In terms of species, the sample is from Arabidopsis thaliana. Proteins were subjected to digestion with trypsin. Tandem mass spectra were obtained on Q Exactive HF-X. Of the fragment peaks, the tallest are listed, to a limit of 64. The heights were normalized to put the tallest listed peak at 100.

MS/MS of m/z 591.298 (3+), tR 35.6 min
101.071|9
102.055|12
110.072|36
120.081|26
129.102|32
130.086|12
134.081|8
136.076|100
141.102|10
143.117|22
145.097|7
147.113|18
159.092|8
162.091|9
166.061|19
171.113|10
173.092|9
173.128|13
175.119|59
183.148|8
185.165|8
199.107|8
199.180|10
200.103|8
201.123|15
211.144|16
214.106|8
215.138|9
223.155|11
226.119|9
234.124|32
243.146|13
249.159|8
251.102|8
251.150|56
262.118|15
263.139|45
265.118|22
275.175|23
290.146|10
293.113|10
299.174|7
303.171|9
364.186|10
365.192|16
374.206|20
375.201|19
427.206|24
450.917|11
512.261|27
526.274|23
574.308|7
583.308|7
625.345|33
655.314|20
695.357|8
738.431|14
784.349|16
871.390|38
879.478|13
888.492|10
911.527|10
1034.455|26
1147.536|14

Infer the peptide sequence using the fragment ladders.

Precursor m/z 591.298 at 3+ works out to 1770.872 Da neutral mass.

The y-ion series, read from the C-terminus, with a start of 19.018 (water plus a proton):
y1 175.119: +156.101 = R
y2 290.146: +115.027 = D
y3 427.206: +137.060 = H
y4 526.274: +99.068 = V
y5 655.314: +129.040 = E
y7 871.390: +216.076 = a gap consistent with D + T, or E + S
y8 1034.455: +163.065 = Y
y9 1147.536: +113.081 = L/I
Between the last y ion and the whole peptide (MH+): 624.34 = an open gap

The b ions, taken from the N-terminus, build up from a proton (1.007):
b2 251.150: +250.143 = a gap consistent with H + L/I
b3 365.192: +114.042 = N
b4 512.261: +147.069 = F
b5 625.345: +113.084 = L/I
b6 738.431: +113.086 = L/I

So far the sequence reads [gap 250.143]NFLLY[gap 216.076]EVHDR, with masses in place of the unread parts. Each L may be isoleucine.

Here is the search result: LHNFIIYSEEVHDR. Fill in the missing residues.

- LH: calculated 250.143, observed 250.143
- SE: calculated 216.075, observed 216.076
The peptide's calculated mass is 1770.869 Da.

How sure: 99%
Ion assignments: 175.119 = y1, 290.146 = y2, 427.206 = y3, 214.106 = y3^2, 526.274 = y4, 655.314 = y5, 871.390 = y7, 1034.455 = y8, 1147.536 = y9, 251.150 = b2, 365.192 = b3, 512.261 = b4, 625.345 = b5, 738.431 = b6, 223.155 = a2, 234.124 = internal NF-CO, 251.102 = internal YS, 262.118 = internal NF, 364.186 = internal IYS, 375.201 = internal NFI, 102.055 = immonium E, 110.072 = immonium H, 120.081 = immonium F, 136.076 = immonium Y